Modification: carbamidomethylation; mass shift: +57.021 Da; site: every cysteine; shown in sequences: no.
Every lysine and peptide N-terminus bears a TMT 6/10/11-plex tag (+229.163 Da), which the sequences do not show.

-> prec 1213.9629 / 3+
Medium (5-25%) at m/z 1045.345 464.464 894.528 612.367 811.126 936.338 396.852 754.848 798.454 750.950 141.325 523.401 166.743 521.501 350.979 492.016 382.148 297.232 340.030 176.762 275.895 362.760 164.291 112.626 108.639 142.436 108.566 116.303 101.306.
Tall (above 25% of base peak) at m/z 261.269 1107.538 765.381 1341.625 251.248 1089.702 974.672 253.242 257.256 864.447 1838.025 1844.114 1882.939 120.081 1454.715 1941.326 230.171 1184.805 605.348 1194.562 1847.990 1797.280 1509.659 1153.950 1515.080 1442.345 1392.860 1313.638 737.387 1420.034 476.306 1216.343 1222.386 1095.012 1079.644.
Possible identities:
1. FVECVQDSFIFSNPSTCGFVDQLKK 99%
Modified residues: only the fixed ones
Molecular formula: C156[13C]12H258N35[15N]3O47S2
Theoretical neutral mass: 3638.8722 Da
Mass error: -1.5 ppm
Matched intensity: 35%
Bond coverage: 12 of 24
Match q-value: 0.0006
Species: Mytilus galloprovincialis
Precursor neutral mass: 3638.867 Da
Fragment matches: 974.672 [y4], 1089.702 [y5], 1392.860 [y8], 1838.025 [y12], 476.306 [b2], 605.348 [b3], 765.381 [b4], 864.447 [b5], 1107.538 [b7], 1194.562 [b8], 1341.625 [b9], 1454.715 [b10], 737.387 [a4], 1313.638 [a9], 120.081 [F immonium], 230.171 [intact tag]

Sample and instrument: The sample analysed here came from Mytilus galloprovincialis. Sample details: run type: fraction series; material: gills; mixed conditions: control, solvent control (acetone) and TDCPP 10 µg/L at 7 and 28 days; extract: high pH reversed-phase peptide fraction; fraction: fraction 7. Protease for the digest: trypsin. The instrument was LTQ Orbitrap Elite.